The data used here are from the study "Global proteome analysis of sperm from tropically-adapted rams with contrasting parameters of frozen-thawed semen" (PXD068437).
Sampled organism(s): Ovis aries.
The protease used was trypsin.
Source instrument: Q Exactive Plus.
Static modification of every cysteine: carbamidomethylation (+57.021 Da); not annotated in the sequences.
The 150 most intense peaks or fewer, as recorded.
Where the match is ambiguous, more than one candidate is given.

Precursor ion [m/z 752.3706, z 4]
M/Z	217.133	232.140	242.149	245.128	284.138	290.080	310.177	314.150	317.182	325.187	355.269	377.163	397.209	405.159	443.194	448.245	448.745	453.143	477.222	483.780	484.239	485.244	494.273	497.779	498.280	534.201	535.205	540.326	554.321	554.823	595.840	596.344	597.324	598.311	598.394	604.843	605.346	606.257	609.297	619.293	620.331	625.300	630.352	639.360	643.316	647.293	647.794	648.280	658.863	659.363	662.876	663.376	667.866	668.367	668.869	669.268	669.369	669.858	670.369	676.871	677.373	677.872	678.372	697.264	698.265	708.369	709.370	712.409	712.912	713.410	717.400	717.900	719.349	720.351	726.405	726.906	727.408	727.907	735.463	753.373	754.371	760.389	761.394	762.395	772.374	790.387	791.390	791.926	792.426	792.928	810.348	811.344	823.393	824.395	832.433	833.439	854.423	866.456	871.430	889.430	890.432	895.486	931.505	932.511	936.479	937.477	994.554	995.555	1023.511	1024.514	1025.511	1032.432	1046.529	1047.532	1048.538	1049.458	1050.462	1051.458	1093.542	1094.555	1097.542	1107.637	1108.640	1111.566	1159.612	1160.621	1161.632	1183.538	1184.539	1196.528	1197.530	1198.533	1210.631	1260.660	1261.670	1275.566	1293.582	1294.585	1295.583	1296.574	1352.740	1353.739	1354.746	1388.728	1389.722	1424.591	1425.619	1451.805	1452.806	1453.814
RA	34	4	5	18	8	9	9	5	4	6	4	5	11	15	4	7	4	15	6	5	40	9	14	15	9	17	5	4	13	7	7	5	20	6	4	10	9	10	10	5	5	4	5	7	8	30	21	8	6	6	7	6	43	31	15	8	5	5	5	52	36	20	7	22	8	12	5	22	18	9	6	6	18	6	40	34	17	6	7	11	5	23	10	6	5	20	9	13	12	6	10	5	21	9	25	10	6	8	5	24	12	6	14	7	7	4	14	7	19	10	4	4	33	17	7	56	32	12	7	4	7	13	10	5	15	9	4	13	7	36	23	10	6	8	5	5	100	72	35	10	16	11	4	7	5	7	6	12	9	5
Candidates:
* KIISGVHCVLTSGVMMPFCEYISSYK [99%]
Modifications: only the fixed ones; Theoretical neutral mass: 3005.4523 Da; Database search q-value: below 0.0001; Measured neutral mass: 3005.453 Da; Order not fixed by the main ion series: S4-V6, H7-C8, S12-G13, Y25-K26
Annotation: 217.133 -> internal-PF-CO; 245.128 -> internal-PF; 290.080 -> internal-CE; 310.177 -> y2; 355.269 -> b3; 397.209 -> y3; 405.159 -> internal-PFC; 448.245 -> b8 2+; 448.745 -> b8 2+ isotope; 453.143 -> internal-CEY; 484.239 -> y4; 485.244 -> y4 isotope; 497.779 -> b9 2+; 498.280 -> b9 2+ isotope; 534.201 -> internal-PFCE; 535.205 -> internal-PFCE isotope; 554.321 -> b10 2+; 554.823 -> b10 2+ isotope; 595.840 -> b11-H2O 2+; 596.344 -> b11-H2O 2+ isotope; 597.324 -> y5; 598.394 -> b6; 604.843 -> b11 2+; 605.346 -> b11 2+ isotope; 639.360 -> b12-H2O 2+; 647.293 -> y10 2+; 647.794 -> y10 2+ isotope; 667.866 -> b13-H2O 2+; 668.367 -> b13-H2O 2+ isotope; 668.869 -> b13-H2O 2+ 2nd isotope; 669.369 -> b13-H2O 2+ 3rd isotope; 676.871 -> b13 2+; 677.373 -> b13 2+ isotope; 677.872 -> b13 2+ 2nd isotope; 678.372 -> b13 2+ 3rd isotope; 697.264 -> internal-PFCEY; 698.265 -> internal-PFCEY isotope; 717.400 -> b14-H2O 2+; 717.900 -> b14-H2O 2+ isotope; 720.351 -> y25 4+; 726.405 -> b14 2+; 726.906 -> b14 2+ isotope; 727.408 -> b14 2+ 2nd isotope; 727.907 -> b14 2+ 3rd isotope; 760.389 -> y6; 761.394 -> y6 isotope; 762.395 -> y6 2nd isotope; 791.926 -> b15 2+; 792.426 -> b15 2+ isotope; 792.928 -> b15 2+ 2nd isotope; 810.348 -> internal-PFCEYI; 871.430 -> y7-H2O; 889.430 -> y7; 890.432 -> y7 isotope; 895.486 -> b8; 994.554 -> b9; 995.555 -> b9 isotope; 1032.432 -> y8-NH3; 1049.458 -> y8; 1050.462 -> y8 isotope; 1051.458 -> y8 2nd isotope; 1107.637 -> b10; 1108.640 -> b10 isotope; 1196.528 -> y9; 1197.530 -> y9 isotope; 1198.533 -> y9 2nd isotope; 1275.566 -> y10-H2O; 1293.582 -> y10; 1294.585 -> y10 isotope; 1295.583 -> y10 2nd isotope; 1352.740 -> b13; 1353.739 -> b13 isotope; 1354.746 -> b13 2nd isotope; 1451.805 -> b14; 1452.806 -> b14 isotope; 1453.814 -> b14 2nd isotope